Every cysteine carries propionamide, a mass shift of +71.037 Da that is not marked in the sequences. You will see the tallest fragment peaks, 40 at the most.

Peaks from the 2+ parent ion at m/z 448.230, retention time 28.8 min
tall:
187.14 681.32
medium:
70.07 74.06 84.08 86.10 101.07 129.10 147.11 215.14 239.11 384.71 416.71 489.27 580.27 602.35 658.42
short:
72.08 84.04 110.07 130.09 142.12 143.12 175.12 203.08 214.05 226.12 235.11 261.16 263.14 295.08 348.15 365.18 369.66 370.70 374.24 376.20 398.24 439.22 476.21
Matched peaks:
y1 +K 147.11
y2 +W(diox) 365.18
y4 +SQ 580.27
y5 +T 681.32
b2 +TI 215.14
y1-H2O 129.10
y1-NH3 130.09
y2-NH3 348.15
y3-NH3 476.21
a1 74.06
a2 187.14
precursor-H2O++ 439.22
Q-NH3 immonium 84.04
K-NH3 immonium 84.08
L/I immonium 86.10
Q immonium 101.07
ID: TITSQW(diox)K [0.90]
Neutral mass: 894.445 Da
Order taken from the database: T1-I2, S4-Q5

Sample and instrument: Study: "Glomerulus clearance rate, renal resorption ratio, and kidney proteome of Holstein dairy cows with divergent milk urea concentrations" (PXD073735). Organism: Bos taurus. The sample: strain: German Holstein; material: kidney cortex and medulla; medium: total mixed ration, 15% crude protein. enzyme=trypsin. Run on Q Exactive HF.